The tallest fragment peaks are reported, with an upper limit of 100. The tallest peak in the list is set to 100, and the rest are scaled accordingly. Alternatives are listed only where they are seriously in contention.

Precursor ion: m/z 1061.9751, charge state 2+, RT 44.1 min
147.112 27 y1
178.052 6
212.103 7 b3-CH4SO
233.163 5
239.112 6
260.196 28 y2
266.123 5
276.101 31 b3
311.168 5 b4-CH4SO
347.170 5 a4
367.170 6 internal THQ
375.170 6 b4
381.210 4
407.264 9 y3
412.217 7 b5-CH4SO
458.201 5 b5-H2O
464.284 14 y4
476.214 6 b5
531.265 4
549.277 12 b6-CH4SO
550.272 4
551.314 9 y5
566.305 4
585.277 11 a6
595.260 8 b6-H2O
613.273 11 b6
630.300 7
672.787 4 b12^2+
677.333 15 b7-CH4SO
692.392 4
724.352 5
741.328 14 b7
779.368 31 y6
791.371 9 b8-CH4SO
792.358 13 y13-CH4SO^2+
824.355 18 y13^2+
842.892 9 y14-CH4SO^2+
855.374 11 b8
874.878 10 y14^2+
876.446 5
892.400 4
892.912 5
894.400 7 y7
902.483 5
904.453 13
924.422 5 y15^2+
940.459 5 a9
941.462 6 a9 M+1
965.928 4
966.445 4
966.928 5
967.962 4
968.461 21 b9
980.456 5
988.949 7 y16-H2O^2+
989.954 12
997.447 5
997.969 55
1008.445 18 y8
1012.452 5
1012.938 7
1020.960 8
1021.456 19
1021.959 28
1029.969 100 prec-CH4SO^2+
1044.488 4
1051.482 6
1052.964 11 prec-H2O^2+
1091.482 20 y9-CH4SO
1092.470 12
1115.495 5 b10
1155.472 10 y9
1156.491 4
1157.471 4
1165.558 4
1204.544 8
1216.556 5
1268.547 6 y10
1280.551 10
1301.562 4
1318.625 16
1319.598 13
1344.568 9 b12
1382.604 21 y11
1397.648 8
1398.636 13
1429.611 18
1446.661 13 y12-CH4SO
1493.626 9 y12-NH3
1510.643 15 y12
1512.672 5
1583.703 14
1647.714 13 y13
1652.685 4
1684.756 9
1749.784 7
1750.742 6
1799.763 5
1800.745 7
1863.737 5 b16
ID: GAM[+15.9949]VTHQNIM[+15.9949]NDC[+125.0477]SGFIK
How sure: 99%
Close rivals: none in contention
Mods: oxidation on M3, oxidation on M10 and N-ethylmaleimide on C13; Molecular formula: C88H139N25O30S3; Calculated mass: 2121.9282 Da; Mass error: +3.5 ppm; Bond coverage: 15 of 17

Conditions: Sample source (organism): Rattus norvegicus. The sample: material: cardiac mitochondria; treatment: ex vivo ischemia-reperfusion; medium: hyperglycemic Krebs-Henseleit buffer. Digestion enzyme: trypsin. The spectra were recorded on Q Exactive HF.